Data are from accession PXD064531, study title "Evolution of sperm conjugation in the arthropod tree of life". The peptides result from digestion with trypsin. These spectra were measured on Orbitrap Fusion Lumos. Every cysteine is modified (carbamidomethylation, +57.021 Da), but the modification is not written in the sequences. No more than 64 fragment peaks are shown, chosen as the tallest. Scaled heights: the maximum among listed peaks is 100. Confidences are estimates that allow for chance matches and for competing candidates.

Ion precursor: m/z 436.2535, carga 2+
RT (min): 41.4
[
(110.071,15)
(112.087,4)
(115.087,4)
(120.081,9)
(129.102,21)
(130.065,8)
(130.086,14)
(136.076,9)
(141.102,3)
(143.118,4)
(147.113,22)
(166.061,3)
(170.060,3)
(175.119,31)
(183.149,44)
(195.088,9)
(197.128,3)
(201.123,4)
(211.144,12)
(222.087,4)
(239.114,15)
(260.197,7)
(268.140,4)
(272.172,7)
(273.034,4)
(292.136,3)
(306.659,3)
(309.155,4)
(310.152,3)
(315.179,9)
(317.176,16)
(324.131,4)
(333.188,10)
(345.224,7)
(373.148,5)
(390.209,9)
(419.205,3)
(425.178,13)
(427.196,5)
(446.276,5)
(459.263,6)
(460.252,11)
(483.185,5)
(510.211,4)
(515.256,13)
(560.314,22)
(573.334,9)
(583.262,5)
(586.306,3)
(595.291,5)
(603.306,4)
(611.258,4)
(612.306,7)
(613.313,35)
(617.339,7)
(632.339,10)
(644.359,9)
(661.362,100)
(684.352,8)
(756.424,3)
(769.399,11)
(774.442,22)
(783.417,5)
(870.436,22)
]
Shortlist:
* PITGIGGTR - 60%
* PLTNALSR - 40%
More than one sequence is compatible with the scan.
Precursor neutral mass: 870.492 Da
Labelled peaks under the best match: y1 +R = 175.12; y3 +GT = 333.19; y4 +G = 390.21; y6 +GI = 560.31; y7 +T = 661.36; y8 +I = 774.44; b2 +PI = 211.14; y3-H2O = 315.18; a2 = 183.15; imm. R-NH3 = 112.09